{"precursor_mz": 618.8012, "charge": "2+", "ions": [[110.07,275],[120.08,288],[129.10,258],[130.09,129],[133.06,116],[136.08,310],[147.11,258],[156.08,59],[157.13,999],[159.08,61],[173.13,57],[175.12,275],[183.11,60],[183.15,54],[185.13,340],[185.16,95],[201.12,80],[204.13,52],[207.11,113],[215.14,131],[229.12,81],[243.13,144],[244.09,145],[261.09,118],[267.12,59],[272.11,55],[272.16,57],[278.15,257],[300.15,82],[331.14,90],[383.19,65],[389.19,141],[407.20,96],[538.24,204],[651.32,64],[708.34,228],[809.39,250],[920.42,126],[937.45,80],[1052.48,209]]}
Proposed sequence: ALDQTGLMEMK
Certainty: confident
PTMs: none
Formula: C51H89N13O18S2
Calculated mass: 1235.5890 Da
Precursor mass error: -0.9 ppm
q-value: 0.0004
Peptide ends: one end was not made by the enzyme
Residues whose order the peaks leave open: A1-L2
Ion assignments:
y1 147.11
y2 278.15
y3 407.20
y4 538.24
y5 651.32
y6 708.34
y7 809.39
y8 937.45
y9 1052.48
b2 185.13
b3 300.15
y1-H2O 129.10
y1-NH3 130.09
y3-H2O 389.19
y8-NH3 920.42
a2 157.13
a3 272.16
internal TG 159.08
internal LD-CO 201.12
internal LD 229.12
internal DQ 244.09
internal ME 261.09

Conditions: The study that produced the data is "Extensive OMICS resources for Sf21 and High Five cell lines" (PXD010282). Species in the dataset: Spodoptera frugiperda and Trichoplusia ni. Sample details: strain: Sf21; material: cells; extract: tryptic peptides, high pH reversed-phase prefractionated; method: MaxQuant Andromeda peak list, HCD FTMS. For digestion, trypsin was used. Charge deconvolution was applied to those fragments whose charge was readable.